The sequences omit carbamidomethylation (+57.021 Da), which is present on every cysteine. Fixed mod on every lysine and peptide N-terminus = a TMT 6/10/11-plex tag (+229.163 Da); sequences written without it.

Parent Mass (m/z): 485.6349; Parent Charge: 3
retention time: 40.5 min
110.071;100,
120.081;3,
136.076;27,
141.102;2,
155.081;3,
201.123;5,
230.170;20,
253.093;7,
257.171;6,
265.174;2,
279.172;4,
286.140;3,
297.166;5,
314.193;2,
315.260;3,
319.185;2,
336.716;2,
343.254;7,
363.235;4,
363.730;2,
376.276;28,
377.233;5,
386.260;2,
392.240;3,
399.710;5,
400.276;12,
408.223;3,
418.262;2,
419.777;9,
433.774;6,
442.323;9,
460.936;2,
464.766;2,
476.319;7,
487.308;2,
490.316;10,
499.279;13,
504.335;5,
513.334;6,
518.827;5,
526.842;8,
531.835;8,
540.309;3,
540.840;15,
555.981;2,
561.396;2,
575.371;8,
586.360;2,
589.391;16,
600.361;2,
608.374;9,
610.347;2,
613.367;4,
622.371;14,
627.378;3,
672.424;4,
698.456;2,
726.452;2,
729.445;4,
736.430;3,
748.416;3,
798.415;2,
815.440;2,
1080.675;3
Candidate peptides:
- LVFHGPAQK (firm)
Modified residues: only the fixed ones | Calculated monoisotopic mass: 1453.8811 Da | Matched intensity: 49% | Bonds covered: 8 of 8 | Protein: Broad substrate specificity ATP-binding cassette transporter ABCG2 (Abcg2, Q7TMS5) | Protein's organism: Mus musculus | Measured neutral mass: 1453.883 Da | Residues the ladder does not order: none
Annotation: 110.071 (Imm-H), 120.081 (Imm-F), 155.081 (internal-GP), 230.170 (intact tag), 315.260 (a1), 336.716 (y4^2), 343.254 (b1), 363.730 (b4^2), 376.276 (y1), 392.240 (b5^2), 442.323 (b2), 487.308 (y2-17), 504.335 (y2), 540.309 (b8^2), 561.396 (a3), 575.371 (y3), 589.391 (b3), 672.424 (y4), 698.456 (a4), 726.452 (b4), 729.445 (y5)

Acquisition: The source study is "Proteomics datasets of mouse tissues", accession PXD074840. The sample material stems from Mus musculus. Sample details: strain: C57BL/6N; sex: male and female mixed in TMT set. The digesting enzyme was trypsin. The instrument in this experiment was Orbitrap Exploris 240; ions were fragmented by HCD.